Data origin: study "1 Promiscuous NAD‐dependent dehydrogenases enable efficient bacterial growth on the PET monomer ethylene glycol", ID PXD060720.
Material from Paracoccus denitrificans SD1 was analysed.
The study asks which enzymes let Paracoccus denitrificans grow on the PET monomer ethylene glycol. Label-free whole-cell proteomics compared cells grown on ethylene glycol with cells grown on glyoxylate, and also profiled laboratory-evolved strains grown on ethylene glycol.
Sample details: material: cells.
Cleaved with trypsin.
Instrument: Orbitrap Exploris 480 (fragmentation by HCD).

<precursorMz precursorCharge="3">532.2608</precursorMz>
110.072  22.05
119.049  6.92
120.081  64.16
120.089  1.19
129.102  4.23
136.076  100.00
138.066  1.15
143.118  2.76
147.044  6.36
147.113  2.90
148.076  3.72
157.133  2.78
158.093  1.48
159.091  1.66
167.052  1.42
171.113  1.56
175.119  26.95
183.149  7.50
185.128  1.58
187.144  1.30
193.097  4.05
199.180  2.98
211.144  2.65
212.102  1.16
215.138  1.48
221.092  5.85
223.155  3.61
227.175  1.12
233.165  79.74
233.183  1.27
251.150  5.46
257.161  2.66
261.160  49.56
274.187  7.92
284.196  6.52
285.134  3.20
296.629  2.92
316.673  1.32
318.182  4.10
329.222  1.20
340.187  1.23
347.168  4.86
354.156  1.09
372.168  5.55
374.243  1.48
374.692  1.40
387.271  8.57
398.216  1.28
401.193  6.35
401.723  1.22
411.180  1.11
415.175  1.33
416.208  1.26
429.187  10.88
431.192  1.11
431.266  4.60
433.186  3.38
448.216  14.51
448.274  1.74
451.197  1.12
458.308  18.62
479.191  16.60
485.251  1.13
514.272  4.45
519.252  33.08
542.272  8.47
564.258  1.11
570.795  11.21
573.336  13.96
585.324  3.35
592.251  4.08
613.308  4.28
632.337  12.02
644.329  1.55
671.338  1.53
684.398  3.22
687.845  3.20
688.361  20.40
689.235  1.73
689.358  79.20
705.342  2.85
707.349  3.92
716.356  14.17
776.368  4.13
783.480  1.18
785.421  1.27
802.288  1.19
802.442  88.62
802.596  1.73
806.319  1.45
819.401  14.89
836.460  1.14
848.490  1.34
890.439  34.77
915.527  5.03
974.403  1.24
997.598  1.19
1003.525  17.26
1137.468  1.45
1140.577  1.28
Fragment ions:
175.119	y1 +R
274.187	y2 +V
387.271	y3 +L
458.308	y4 +A
573.336	y5 +D
688.361	y6 +D
819.401	y7 +M
890.439	y8 +A
1003.525	y9 +L
1140.577	y10 +H
570.795	y10++
644.329	y11++ +F
687.845	y12++ +S
716.356	y13++ +G
221.092	b2 +YG
592.251	b5 +SFH
296.629	b5++
776.368	b7 +LA
1137.468	b10 +MDD
158.093	y1-NH3
257.161	y2-NH3
671.338	y6-NH3
707.349	y13-H2O++
193.097	a2
564.258	a5
157.133	int LA-CO
185.128	int LA
223.155	int HL-CO
251.150	int HL
284.196	int ALV
285.134	int FH
354.156	int SFH-H2O
372.168	int SFH
398.216	int FHL
429.187	int GSFH
485.251	int SFHL
110.072	imm H
120.081	imm F
136.076	imm Y
Shortlist:
  YGSFHLAMDDALVR 0.99
Modified residues: none | Elemental formula: C71H107N19O21S | Precursor error: -0.2 ppm | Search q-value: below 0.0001 | Source protein: Imidazoleglycerol-phosphate dehydratase (hisB, A1B384) | Location: 91-104 | Organism: Paracoccus denitrificans | Neutral mass: 1593.761 Da | Order taken from the database: none